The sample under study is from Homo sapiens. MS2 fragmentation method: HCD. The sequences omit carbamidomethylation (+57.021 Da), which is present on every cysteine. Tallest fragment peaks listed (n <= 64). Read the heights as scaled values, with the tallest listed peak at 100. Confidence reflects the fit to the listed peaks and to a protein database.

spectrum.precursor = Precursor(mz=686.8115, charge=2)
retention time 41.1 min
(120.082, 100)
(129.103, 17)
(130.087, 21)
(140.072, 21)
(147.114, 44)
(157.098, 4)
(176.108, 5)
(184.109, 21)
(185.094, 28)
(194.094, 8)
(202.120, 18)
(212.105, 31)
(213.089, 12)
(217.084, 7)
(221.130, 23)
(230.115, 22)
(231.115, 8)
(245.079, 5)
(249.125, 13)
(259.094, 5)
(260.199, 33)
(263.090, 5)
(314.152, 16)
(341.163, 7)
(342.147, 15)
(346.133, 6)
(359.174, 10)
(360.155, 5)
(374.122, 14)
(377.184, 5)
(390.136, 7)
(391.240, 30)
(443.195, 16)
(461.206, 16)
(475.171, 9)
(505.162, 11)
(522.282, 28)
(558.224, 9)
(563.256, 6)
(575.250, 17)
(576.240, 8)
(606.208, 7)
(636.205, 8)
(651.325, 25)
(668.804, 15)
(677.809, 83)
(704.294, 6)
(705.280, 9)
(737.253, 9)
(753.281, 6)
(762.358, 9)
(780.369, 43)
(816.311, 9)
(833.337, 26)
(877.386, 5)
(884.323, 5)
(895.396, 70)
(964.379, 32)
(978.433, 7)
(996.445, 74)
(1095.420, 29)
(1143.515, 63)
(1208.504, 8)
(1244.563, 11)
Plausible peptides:
1. QTFTDEEMMIK (prob. 99%)
Modifications: none; Elemental formula: C58H93N13O21S2; Theoretical neutral mass: 1371.6050 Da; Source protein: Short/branched chain specific acyl-CoA dehydrogenase, mitochondrial (ACADSB, P45954); Position in protein: 55-65; Neutral mass: 1371.608 Da; Stretches of unproven order: none
Identified fragments: 147.114 [y1+] | 260.199 [y2+] | 391.240 [y3+] | 522.282 [y4+] | 651.325 [y5+] | 780.369 [y6+] | 895.396 [y7+] | 996.445 [y8+] | 1143.515 [y9+] | 1244.563 [y10+] | 230.115 [b2+] | 377.184 [b3+] | 129.103 [y1-H2O+] | 130.087 [y1-NH3+] | 762.358 [y6-H2O+] | 877.386 [y7-H2O+] | 978.433 [y8-H2O+] | 563.256 [y9-H2O++] | 212.105 [b2-H2O+] | 213.089 [b2-NH3+] | 359.174 [b3-H2O+] | 360.155 [b3-NH3+] | 461.206 [b4-NH3+] | 575.250 [b5-H2O+] | 576.240 [b5-NH3+] | 704.294 [b6-H2O+] | 705.280 [b6-NH3+] | 833.337 [b7-H2O+] | 964.379 [b8-H2O+] | 1095.420 [b9-H2O+] | 1208.504 [b10-H2O+] | 202.120 [a2+] | 677.809 [precursor-H2O++] | 217.084 [TD internal] | 221.130 [TF-CO internal] | 231.115 [TF-H2O internal] | 245.079 [DE internal] | 249.125 [TF internal] | 259.094 [EE internal] | 263.090 [MM internal] | 374.122 [DEE internal] | 390.136 [EEM internal] | 475.171 [TDEE internal] | 505.162 [DEEM internal] | 120.082 [immonium F]